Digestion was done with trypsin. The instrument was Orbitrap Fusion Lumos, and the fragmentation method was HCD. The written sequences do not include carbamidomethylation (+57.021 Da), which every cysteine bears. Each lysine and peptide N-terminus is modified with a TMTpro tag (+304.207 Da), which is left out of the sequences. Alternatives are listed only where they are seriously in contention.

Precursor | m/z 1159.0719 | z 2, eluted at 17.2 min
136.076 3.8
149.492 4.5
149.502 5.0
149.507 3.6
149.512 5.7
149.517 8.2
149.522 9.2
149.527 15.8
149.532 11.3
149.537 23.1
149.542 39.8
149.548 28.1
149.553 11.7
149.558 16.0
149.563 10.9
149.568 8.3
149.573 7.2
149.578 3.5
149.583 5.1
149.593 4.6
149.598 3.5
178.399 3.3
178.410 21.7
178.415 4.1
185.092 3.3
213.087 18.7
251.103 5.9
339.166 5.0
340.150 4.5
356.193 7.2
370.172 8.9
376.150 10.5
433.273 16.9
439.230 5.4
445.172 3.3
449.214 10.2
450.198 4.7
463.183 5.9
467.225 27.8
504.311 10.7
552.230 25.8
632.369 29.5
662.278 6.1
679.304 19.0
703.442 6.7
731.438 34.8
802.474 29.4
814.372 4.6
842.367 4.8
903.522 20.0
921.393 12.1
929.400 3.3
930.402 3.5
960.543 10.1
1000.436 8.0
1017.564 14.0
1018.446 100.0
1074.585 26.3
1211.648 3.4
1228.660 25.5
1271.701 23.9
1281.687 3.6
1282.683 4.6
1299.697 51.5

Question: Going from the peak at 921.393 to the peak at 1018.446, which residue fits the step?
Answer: They sit 97.053 apart, and that matches proline (P) (residue mass 97.053).

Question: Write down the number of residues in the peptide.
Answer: Length: 22 residues.

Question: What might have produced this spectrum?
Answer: QAQVATGGGPGAPPGSQPDYSA
Confidence in the match: 0.99
Close rivals: none

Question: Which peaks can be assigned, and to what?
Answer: Imm-Y = 136.076 | int PD-28 = 185.092 | int PD = 213.087 | int YS = 251.103 | int PPGS = 339.166 | y(3) = 340.150 | int PGSQ = 370.172 | int PDY = 376.150 | b(1) = 433.273 | int PDYS = 463.183 | int PPGSQ = 467.225 | b(2) = 504.311 | y(5) = 552.230 | b(3) = 632.369 | y(6)-18 = 662.278 | a(4) = 703.442 | b(4) = 731.438 | b(5) = 802.474 | b(6) = 903.522 | y(9) = 921.393 | b(7) = 960.543 | y(10)-18 = 1000.436 | b(8) = 1017.564 | y(10) = 1018.446 | b(9) = 1074.585 | b(11) = 1228.660 | a(12) = 1271.701 | b(12)-18 = 1281.687 | b(12)-18 M+1 = 1282.683 | b(12) = 1299.697

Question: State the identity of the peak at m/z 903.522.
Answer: At m/z 903.522: b(6), corresponding to the first 6 residues (QAQVAT), charge 1+.

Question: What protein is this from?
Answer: Far upstream element-binding protein 2 (KHSRP, Q92945), residues 655 to 676.

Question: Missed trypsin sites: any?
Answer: Zero.